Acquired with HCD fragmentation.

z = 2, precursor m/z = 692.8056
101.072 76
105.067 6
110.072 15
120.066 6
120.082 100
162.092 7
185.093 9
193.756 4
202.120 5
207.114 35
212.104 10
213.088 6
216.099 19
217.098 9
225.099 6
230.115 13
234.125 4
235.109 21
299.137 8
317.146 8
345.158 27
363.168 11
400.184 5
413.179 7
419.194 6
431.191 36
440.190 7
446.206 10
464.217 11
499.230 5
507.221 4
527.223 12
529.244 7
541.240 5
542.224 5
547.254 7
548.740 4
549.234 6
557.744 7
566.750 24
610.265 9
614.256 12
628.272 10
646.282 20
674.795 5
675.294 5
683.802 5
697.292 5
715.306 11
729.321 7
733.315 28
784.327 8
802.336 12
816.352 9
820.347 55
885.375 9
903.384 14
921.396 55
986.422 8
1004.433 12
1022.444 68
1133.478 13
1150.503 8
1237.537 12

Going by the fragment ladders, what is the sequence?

Precursor m/z 692.8056 at 2+ works out to 1383.597 Da neutral mass.

Here is the y series, read from the C-terminus and starting from water plus a proton (19.018):
y1 120.066: +101.048 = T
y ion 431.191: +311.125 = an unresolved gap
y ion 646.282: +215.091 = perhaps N + T, or Q + S (order unknown)
y ion 733.315: +87.033 = S
y ion 820.347: +87.032 = S
y ion 921.396: +101.049 = T
y ion 1022.444: +101.048 = T
y ion 1150.503: +128.059 = Q
y ion 1237.537: +87.034 = S
From the end of the y ladder to the whole peptide (MH+): 147.07 = F

b ions read from the N-terminal end; the starting point is a proton (1.007):
b2 235.109: +234.102 = perhaps A + Y, or F + S, or H + P (order unknown)
b3 363.168: +128.059 = Q
b4 464.217: +101.049 = T

What the steps support is FSQTTSS<215.091><311.125>T; they leave the rest open.

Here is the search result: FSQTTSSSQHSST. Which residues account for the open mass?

The gap of 215.091 is SQ, calculated 215.091.
The gap of 311.125 is HSS, calculated 311.123.
Peptide mass: 1383.590 Da (calculated).

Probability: 99%
Annotated peaks: {"Imm-Q": 101.072, "Imm-H": 110.072, "y1+": 120.066, "Imm-F": 120.082, "int. QT-CO": 202.120, "a2+": 207.114, "int. QT-H2O": 212.104, "int. SQ": 216.099, "b2-H2O+": 217.098, "int. HS": 225.099, "int. QT": 230.115, "b2+": 235.109, "int. SQT-H2O": 299.137, "int. SQT": 317.146, "b3-H2O+": 345.158, "b3+": 363.168, "y4-H2O+": 413.179, "y4+": 431.191, "int. SSQH": 440.190, "b4-H2O+": 446.206, "b4+": 464.217, "y5-H2O+": 541.240, "y5-NH3+": 542.224, "b5-H2O+": 547.254, "y11-H2O++": 566.750, "y12-H2O++": 610.265, "y6-H2O+": 628.272, "y6+": 646.282, "prec-H2O++": 683.802, "y7-H2O+": 715.306, "y7+": 733.315, "y8-H2O+": 802.336, "y8+": 820.347, "y9-H2O+": 903.384, "y9+": 921.396, "y10-H2O+": 1004.433, "y10+": 1022.444, "y11-NH3+": 1133.478, "y11+": 1150.503, "y12+": 1237.537}